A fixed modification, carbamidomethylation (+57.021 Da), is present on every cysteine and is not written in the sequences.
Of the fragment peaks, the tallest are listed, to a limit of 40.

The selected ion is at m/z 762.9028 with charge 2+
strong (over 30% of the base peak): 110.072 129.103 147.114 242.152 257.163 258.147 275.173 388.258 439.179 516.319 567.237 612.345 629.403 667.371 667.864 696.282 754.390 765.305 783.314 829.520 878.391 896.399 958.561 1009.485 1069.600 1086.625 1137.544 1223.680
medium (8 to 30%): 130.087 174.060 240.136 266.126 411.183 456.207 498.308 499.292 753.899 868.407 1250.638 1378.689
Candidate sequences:
* [Acetyl]-MQHQESIIQLQK | very high
Modified residues: acetylation on the N-terminus; Formula: C65H109N19O21S; Calculated mass: 1523.7766 Da; Precursor error: +9.5 ppm; From protein: Protein phosphatase Slingshot homolog 1 (SSH1, Q8WYL5); Organism: Homo sapiens; Measured neutral mass: 1523.791 Da
Fragment matches: Imm-H (110.072), y1-H2O (129.103), y1-NH3 (130.087), y1 (147.114), b1 (174.060), IQ internal (242.152), y2-H2O (257.163), y2-NH3 (258.147), QH internal (266.126), y2 (275.173), y3 (388.258), a3 (411.183), b3 (439.179), y4-H2O (498.308), y4-NH3 (499.292), y4 (516.319), b4 (567.237), y10^2 (612.345), y5 (629.403), y11-H2O^2 (667.371), y11-NH3^2 (667.864), b5 (696.282), precursor-H2O^2 (753.899), precursor-NH3^2 (754.390), b6-H2O (765.305), b6 (783.314), y7 (829.520), a7 (868.407), b7-H2O (878.391), b7 (896.399), y8 (958.561), b8 (1009.485), y9-NH3 (1069.600), y9 (1086.625), b9 (1137.544), y10 (1223.680), b10 (1250.638), b11 (1378.689)

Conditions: Species: Homo sapiens. Fragmentation used: HCD.